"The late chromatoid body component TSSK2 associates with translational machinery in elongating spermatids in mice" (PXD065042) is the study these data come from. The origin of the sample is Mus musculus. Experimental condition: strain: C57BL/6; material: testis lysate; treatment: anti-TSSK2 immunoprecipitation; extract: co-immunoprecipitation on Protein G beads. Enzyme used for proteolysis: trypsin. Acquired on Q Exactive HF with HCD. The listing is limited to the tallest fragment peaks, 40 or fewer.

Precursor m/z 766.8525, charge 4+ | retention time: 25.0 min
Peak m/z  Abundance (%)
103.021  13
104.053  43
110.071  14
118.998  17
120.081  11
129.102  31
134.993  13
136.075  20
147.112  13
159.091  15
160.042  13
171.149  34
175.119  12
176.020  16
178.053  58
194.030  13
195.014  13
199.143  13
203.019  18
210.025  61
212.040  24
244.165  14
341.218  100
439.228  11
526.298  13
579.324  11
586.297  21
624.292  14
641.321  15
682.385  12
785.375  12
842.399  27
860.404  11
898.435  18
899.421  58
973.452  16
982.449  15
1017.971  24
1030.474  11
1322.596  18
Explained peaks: 341.218 = y3+ | 899.421 = y11+ | 104.053 = imm. M | 129.102 = y1-H2O+ | 842.399 = y10+ | 1017.971 = b19++ | 1322.596 = b11+ | 641.321 = y7+ | 982.449 = b18++ | 110.071 = imm. H | 244.165 = y2+ | 624.292 = y7-NH3+ | 147.112 = y1+ | 526.298 = y6+ | 785.375 = y9+
Possible peptides:
#1 MC[Carbamidomethyl]SLHDQLSHLPLEGSTGAMGGGSN[Deamidated]GGAPPK [high, 90%]
Precursor error: -1.3 ppm | Explained intensity: 46% | Backbone bonds with an ion: 11 of 30 | Protein's organism: Mus musculus | Observed mass: 3063.381 Da | Stretches of unproven order: M1-L11, P12-G18, G23-S24, G26-A28